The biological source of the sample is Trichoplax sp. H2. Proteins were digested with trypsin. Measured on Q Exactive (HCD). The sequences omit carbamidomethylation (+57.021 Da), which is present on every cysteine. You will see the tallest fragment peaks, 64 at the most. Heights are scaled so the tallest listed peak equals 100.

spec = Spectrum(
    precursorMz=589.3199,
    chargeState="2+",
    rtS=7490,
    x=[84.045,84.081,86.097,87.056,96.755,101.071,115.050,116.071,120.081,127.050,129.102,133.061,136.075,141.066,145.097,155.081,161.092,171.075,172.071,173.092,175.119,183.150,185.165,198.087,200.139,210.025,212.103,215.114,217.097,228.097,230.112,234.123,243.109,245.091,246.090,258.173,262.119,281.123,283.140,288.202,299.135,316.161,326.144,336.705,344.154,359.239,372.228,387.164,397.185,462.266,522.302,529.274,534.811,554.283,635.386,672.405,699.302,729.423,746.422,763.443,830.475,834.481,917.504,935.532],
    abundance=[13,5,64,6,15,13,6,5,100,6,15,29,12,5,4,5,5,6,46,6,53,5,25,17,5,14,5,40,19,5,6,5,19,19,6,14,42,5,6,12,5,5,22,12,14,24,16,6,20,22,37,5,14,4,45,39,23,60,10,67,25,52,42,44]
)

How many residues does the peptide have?
Residue count: 12.

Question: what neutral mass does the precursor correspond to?
Evaluating 2 × (m/z − 1.00728) gives 1176.625 Da.

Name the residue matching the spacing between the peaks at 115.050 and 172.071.
Here the gap is 57.021, a match for glycine (G) with its residue mass of 57.021.

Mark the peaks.
y6 763.443
Imm-L/I 86.097
y1 175.119
y7 834.481
b3 172.071
y5 635.386
y8 935.532
a4 215.114
y4 522.302
y3 359.239
b5-H2O 326.144
b6-H2O 397.185
b4 243.109
b5 344.154
Imm-Q 101.071
Imm-Q-NH3 84.045
y2 288.202
Imm-Y 136.075
y6-NH3 746.422
internal AT 173.092
internal GAT 230.112
a2 87.056
b2 115.050
internal GAT-H2O 212.103
a5 316.161
internal AT-H2O 155.081
internal AT-CO 145.097

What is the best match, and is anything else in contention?
GGGATAQLYAIR (0.99)
Likely co-fragmented peptide: FNSTGPISSIR, charge 2, m/z 589.81; its peaks: b2 262.119, y4 462.266, y6 672.405, y7 729.423, y8 830.475, y9 917.504